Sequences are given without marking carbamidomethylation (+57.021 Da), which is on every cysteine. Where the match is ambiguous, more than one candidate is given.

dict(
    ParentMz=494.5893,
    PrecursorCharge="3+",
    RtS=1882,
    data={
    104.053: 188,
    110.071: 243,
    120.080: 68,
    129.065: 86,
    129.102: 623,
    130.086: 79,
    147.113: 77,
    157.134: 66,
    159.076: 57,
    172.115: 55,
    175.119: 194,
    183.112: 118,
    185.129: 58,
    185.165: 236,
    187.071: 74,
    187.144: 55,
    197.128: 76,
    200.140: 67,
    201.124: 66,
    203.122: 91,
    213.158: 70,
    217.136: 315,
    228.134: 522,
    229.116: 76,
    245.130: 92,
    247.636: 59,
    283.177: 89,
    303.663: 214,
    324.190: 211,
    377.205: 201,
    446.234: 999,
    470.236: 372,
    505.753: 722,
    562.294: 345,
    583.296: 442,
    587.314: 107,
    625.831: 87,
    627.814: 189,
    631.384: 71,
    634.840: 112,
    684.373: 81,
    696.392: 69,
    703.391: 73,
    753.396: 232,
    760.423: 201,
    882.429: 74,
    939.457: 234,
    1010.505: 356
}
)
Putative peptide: AGVMLAGEGLHPSSR
Conf.: 99%
PTMs: none
Chemical formula: C62H104N20O20S
Monoisotopic mass: 1480.7456 Da
Matched intensity: 67%
Cleavages seen: 10 of 14
Neutral mass: 1480.746 Da
Order not shown by the fragments: A1-G2, G9-L10, P12-S14
Labelled peaks: 104.05 imm(M), 110.07 imm(H), 129.07 b2, 157.13 int(LA-CO), 159.08 int(GE-CO), 175.12 y1, 185.13 int(LA), 187.07 int(GE), 200.14 a3, 217.14 int(ML-CO), 228.13 b3, 245.13 int(ML), 377.21 y7 2+, 446.23 y4, 470.24 y9 2+, 505.75 y10 2+, 562.29 y11 2+, 583.30 y5, 627.81 y12 2+, 753.40 y7, 882.43 y8, 939.46 y9, 1010.51 y10

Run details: The sample is from Burkholderia sp. H5.7(2011). The sample: strain: SRS-46; genome: SAMN08567954; material: cells; treatment: untreated (no uranium); dose: 0 µM uranium; time: 1 day; medium: 4 M medium with 0.04% yeast extract. Peptides were generated by digestion with trypsin. Instrument used: Q Exactive.